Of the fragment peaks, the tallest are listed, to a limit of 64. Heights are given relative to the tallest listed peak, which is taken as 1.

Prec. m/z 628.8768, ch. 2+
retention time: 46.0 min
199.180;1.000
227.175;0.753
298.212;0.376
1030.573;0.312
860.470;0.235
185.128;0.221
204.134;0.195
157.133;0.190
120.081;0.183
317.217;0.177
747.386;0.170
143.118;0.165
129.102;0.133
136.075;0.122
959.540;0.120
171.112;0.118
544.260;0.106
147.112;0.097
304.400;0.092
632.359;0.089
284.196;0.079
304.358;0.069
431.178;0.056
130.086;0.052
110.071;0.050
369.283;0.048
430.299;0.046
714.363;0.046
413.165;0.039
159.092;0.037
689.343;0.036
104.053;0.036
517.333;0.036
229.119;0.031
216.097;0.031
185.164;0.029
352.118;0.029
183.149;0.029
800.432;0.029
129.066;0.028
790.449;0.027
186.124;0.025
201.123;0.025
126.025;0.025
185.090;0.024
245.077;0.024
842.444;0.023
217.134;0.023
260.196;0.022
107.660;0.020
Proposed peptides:
#1 ILAVLDN(+0.98)SLIGK, very strong
Modified residues: deamidation on N7 | Formula: C57H101N13O18 | Share of listed intensity explained: 79% | Bond coverage: 10 of 11 | Residues the ladder does not order: none
Ion assignments:
- 199.180: a2
- 227.175: b2
- 298.212: b3
- 1030.573: y10
- 860.470: y8
- 185.128: int LA
- 204.134: y2
- 157.133: int LA-CO
- 317.217: y3
- 747.386: y7
- 143.118: int AV-CO
- 129.102: y1-H2O
- 959.540: y9
- 171.112: int AV
- 147.112: y1
- 632.359: y6
- 284.196: int LAV
- 431.178: int LDN(+0.98)S
- 130.086: y1-NH3
- 430.299: y4
- 517.333: y5
- 229.119: int LD
- 186.124: y2-H2O
- 201.123: int SL

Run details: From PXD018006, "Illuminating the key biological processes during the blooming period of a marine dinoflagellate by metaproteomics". Organism of origin: Prorocentrum donghaiense. The enzyme used for digestion was trypsin. Fragment spectra were generated by HCD and measured on Q Exactive HF.